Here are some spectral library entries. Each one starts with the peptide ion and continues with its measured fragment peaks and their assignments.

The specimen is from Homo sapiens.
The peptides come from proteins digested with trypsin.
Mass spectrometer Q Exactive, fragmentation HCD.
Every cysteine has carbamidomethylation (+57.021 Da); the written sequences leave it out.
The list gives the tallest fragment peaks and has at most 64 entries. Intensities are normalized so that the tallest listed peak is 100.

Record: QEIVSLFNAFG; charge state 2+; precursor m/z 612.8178
86.096	31	immonium L/I
87.055	9	immonium N
92.665	4	?
101.071	4	a1
102.054	4	immonium E
103.054	3	?
110.071	4	?
120.080	100	immonium F
129.101	3	?
136.075	9	?
157.132	2	?
158.091	3	internal NA-CO
159.090	2	?
166.085	3	?
171.111	2	?
173.091	4	?
175.117	3	?
182.080	8	?
183.148	3	?
186.086	3	internal NA
187.142	3	?
191.117	5	internal AF-CO
193.095	2	?
199.180	3	?
201.086	9	?
201.122	3	internal SL
211.143	3	?
215.138	3	internal EI-CO
219.111	3	internal AF
223.106	16	y2
228.133	4	?
229.117	3	?
230.112	2	a2
239.100	5	?
240.096	3	b2-H2O
241.080	2	b2-NH3
243.132	3	internal EI
247.108	2	?
258.106	9	b2
262.117	12	internal FN
282.180	5	?
288.133	2	?
326.169	2	?
333.153	3	internal FNA
354.162	4	b3-NH3
371.191	6	b3
411.219	4	?
425.236	2	?
440.208	3	?
453.233	3	b4-NH3
470.252	2	b4
521.269	3	?
522.251	3	?
533.267	3	?
539.278	4	b5-H2O
553.290	2	?
557.285	3	b5
635.333	3	?
652.360	6	b6-H2O
670.371	5	b6
749.382	4	?
799.423	3	b7-H2O
817.430	3	b7
985.484	2	b9-NH3
Chance of being right: 99%